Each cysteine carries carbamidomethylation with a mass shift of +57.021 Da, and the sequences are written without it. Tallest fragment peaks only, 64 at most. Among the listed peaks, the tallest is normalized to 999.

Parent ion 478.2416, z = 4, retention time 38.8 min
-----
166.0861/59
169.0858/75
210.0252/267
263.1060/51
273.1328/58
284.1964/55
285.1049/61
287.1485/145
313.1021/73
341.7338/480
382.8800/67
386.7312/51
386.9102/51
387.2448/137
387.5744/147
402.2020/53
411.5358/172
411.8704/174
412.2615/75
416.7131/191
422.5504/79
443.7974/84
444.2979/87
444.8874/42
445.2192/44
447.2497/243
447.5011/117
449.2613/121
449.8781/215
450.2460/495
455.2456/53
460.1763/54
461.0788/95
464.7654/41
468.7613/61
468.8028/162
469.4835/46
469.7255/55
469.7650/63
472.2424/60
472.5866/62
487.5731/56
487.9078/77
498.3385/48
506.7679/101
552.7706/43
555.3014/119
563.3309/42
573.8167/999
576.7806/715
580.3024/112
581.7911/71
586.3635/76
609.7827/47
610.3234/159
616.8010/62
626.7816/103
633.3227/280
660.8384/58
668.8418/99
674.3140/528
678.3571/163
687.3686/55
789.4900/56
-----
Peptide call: VTKDDERM[Oxidation]LQDIQRF 90%
Modified residues: oxidation on M8
Calculated monoisotopic mass: 1908.9364 Da
Mass error: +0.5 ppm
Share of listed intensity explained: 24%
Protein's organism: Chlamydomonas reinhardtii
Residues the ladder does not order: V1-L9, Q13-R14
Marked peaks:
166.0861 → y1 +F
450.2460 → y3 +QR
563.3309 → y4 +I
678.3571 → y5 +D
552.7706 → b9^2
616.8010 → b10^2 +Q
411.5358 → b10^3
674.3140 → b11^2 +D
449.8781 → b11^3
487.5731 → b12^3 +I
411.8704 → b10^3 13C
487.9078 → b12^3 13C

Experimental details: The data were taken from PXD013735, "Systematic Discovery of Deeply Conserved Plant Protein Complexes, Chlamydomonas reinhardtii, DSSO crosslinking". The specimen is from Chlamydomonas reinhardtii. Experimental condition: run type: fraction series; strain: UTEX 90; material: whole-cell native extract; treatment: DSSO crosslinking (0.5 mM, 1 hour); extract: size exclusion chromatography fraction of native extract; fraction: SEC fraction 14. Enzyme used for proteolysis: chymotrypsin. How were the spectra acquired? On Orbitrap Fusion Lumos, using CID.